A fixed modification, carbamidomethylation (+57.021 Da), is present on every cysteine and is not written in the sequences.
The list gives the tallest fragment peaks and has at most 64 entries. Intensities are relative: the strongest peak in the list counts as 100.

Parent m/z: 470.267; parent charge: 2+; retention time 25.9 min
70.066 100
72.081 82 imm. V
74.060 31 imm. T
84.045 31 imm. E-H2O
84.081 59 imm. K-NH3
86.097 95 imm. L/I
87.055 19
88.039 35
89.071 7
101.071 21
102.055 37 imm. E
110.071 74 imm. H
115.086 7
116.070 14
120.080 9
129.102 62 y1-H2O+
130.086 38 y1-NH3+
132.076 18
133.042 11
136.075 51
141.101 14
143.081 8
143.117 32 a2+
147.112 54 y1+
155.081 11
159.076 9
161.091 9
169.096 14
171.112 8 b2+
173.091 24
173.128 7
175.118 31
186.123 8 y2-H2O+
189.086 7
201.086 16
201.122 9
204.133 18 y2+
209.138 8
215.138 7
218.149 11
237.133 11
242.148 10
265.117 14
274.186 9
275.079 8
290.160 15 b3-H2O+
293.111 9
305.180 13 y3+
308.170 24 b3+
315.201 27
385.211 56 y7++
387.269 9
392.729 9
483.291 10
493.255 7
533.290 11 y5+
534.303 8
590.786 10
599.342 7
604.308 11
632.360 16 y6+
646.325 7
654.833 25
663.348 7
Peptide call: GIHVEVTGK
Match probability: 99%
Elemental formula: C41H70N12O13 | Bond coverage: 6 of 8 | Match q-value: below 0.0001 | Source protein: Electron transfer flavoprotein subunit beta (ETFB, A0A671Y1S7) | Organism: Sparus aurata

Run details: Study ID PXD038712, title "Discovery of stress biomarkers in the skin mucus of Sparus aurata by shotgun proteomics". The sample material stems from Sparus aurata. Conditions of this sample: material: skin mucus; treatment: repeated net-handling. Proteins were cut into peptides with trypsin. The experiment used Q Exactive as its mass spectrometer.